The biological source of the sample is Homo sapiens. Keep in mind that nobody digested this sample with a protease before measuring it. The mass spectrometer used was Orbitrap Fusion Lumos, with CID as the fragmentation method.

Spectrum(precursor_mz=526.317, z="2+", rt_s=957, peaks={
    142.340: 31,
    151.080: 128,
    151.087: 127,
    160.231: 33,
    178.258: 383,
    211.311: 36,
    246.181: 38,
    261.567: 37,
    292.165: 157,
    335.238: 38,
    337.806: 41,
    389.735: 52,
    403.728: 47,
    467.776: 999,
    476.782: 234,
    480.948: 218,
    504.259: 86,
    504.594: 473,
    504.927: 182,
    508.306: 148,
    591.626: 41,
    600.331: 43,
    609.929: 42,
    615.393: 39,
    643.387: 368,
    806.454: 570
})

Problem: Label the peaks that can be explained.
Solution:
- 246.181: y2 +KV
- 508.306: y4 +VY
- 643.387: b6
- 806.454: b7 +Y
- 403.728: b7++
- 467.776: b8++ +K
- 615.393: a6
- 292.165: internal-YK

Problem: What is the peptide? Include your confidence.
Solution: RSKTAVYKV (0.95)

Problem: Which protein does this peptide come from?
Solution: Caveolae-associated protein 1 (CAVIN1, Q6NZI2), residues 310 to 318.